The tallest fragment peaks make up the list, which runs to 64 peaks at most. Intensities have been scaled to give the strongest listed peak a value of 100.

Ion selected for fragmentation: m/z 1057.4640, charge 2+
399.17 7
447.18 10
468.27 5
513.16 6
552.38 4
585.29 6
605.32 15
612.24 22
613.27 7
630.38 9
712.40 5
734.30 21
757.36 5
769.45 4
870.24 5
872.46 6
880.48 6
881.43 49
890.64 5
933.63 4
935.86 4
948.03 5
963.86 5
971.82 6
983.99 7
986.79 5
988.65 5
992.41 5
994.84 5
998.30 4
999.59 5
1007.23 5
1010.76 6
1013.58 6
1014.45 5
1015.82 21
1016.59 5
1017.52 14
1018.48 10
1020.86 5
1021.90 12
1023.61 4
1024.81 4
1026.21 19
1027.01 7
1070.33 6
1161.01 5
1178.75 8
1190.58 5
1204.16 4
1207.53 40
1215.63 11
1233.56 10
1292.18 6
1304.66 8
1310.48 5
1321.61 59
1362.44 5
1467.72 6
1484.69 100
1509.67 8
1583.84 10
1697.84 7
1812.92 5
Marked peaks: 399.17 b_4-H2O, 447.18 y_4, 513.16 b_5-H2O, 605.32 y_6, 612.24 b_6-H2O, 630.38 b_6, 734.30 y_7, 881.43 y_8, 983.99 y_17-H2O^2, 1070.33 b_9, 1190.58 y_10-NH3, 1207.53 y_10, 1215.63 b_10-H2O, 1233.56 b_10, 1304.66 y_11-NH3, 1321.61 y_11, 1467.72 y_12-NH3, 1484.69 y_12, 1509.67 b_12, 1583.84 y_13, 1697.84 y_14, 1812.92 y_15
Ranking:
* ETADNVYNYYFESAGGWK, very strong, 99%
PTMs: none
Calculated mass: 2112.9065 Da
Mass error: +3.3 ppm
Cleavages seen: 11 of 17
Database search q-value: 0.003
Precursor neutral mass: 2112.913 Da
Residues the ladder does not order: E1-A3, S13-A14, G15-K18

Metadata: Conditions of this sample: organism: Mus musculus gut microbiota; material: stool; treatment: 15N-labelled diet; mixture: labelled sample plus unlabelled day 0 reference. Digestion enzyme: trypsin. Precursors were fragmented using CID; instrument: LTQ Orbitrap Elite. MS2 resolution: low (0.5 m/z tolerance).